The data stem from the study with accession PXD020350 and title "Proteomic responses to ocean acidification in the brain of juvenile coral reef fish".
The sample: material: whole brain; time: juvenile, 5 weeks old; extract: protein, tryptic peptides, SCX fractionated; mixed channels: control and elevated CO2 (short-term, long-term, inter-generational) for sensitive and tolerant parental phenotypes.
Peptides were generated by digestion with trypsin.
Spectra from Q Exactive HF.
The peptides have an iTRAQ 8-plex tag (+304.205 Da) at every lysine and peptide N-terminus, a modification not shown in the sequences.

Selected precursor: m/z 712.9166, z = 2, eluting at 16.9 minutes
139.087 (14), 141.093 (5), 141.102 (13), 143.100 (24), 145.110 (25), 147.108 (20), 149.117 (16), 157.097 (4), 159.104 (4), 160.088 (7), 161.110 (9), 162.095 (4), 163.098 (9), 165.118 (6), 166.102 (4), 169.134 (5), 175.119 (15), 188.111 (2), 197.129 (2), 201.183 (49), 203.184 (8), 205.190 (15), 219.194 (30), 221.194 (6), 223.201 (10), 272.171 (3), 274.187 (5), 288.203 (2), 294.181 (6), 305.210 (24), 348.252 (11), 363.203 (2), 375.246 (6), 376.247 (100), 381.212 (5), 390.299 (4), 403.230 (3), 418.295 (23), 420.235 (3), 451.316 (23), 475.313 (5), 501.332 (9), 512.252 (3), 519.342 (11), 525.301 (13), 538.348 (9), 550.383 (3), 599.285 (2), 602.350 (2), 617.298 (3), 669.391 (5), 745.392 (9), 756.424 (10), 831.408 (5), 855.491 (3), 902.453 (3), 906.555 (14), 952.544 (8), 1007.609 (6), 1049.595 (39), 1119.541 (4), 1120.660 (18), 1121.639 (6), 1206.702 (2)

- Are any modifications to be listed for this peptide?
  No.

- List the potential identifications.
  {"APPVSMSK": "90%"}

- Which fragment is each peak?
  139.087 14 n/a
141.093 5 n/a
141.102 13 n/a
143.100 24 n/a
145.110 25 n/a
147.108 20 n/a
149.117 16 n/a
157.097 4 n/a
159.104 4 n/a
160.088 7 n/a
161.110 9 n/a
162.095 4 n/a
163.098 9 n/a
165.118 6 n/a
166.102 4 n/a
169.134 5 n/a
175.119 15 n/a
188.111 2 n/a
197.129 2 n/a
201.183 49 n/a
203.184 8 n/a
205.190 15 n/a
219.194 30 n/a
221.194 6 n/a
223.201 10 n/a
272.171 3 n/a
274.187 5 n/a
288.203 2 n/a
294.181 6 int(PPV)
305.210 24 whole tag
348.252 11 a1
363.203 2 n/a
375.246 6 n/a
376.247 100 b1
381.212 5 int(PPVS)
390.299 4 n/a
403.230 3 n/a
418.295 23 n/a
420.235 3 n/a
451.316 23 y1
475.313 5 n/a
501.332 9 n/a
512.252 3 int(PPVSM)
519.342 11 n/a
525.301 13 y7²⁺
538.348 9 y2
550.383 3 n/a
599.285 2 int(PPVSMS)
602.350 2 n/a
617.298 3 n/a
669.391 5 y3
745.392 9 n/a
756.424 10 y4
831.408 5 n/a
855.491 3 y5
902.453 3 n/a
906.555 14 n/a
952.544 8 y6
1007.609 6 n/a
1049.595 39 y7
1119.541 4 n/a
1120.660 18 n/a
1121.639 6 n/a
1206.702 2 n/a

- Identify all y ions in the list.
  y1, y2, y3, y4, y5, y6 and y7.